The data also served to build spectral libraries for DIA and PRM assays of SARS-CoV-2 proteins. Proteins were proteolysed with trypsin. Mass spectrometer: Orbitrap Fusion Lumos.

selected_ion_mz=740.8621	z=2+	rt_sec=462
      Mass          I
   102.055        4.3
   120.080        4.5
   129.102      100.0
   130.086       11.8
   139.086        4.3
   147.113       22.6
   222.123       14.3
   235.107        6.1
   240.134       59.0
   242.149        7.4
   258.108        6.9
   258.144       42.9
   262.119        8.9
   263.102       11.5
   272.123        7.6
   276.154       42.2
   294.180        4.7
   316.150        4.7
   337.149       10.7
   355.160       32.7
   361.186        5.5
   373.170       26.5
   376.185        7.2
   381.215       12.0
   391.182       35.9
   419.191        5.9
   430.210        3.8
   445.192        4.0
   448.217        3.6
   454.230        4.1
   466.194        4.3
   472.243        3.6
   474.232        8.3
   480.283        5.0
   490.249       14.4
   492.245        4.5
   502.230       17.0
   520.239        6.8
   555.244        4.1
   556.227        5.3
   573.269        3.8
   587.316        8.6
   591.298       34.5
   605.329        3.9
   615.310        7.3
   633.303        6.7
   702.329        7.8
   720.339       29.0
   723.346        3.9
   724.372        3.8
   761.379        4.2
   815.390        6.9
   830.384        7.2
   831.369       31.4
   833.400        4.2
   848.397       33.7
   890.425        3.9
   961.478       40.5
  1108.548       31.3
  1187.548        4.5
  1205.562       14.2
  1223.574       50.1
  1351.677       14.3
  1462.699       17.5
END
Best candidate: EKDFLQETVDEK
Confidence: 99%
Alternative assignments: -
Chemical formula: C64H101N15O25 | Monoisotopic mass: 1479.7093 Da | Cleavages seen: 11 of 11 | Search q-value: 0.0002 | Neutral mass: 1479.710 Da | Order taken from the database: none
Fragment annotation:
ion	m/z
a1	102.055
F immonium	120.080
y1-H2O	129.102
y1-NH3	130.086
y1	147.113
internal-DF-CO	235.107
b2-H2O	240.134
internal-LQ	242.149
internal-QE	258.108
b2	258.144
internal-DF	263.102
y2	276.154
internal-TVD	316.150
b3-H2O	355.160
b3	373.170
internal-DFL	376.185
y3	391.182
internal-ETVD	445.192
y4-H2O	472.243
y4	490.249
a4	492.245
b4-H2O	502.230
b4	520.239
y5	591.298
b5-H2O	615.310
y6-H2O	702.329
y6	720.339
b6	761.379
y7-H2O	830.384
y7-NH3	831.369
y7	848.397
b7	890.425
y8	961.478
y9	1108.548
b10-H2O	1187.548
b10	1205.562
y10	1223.574
y11	1351.677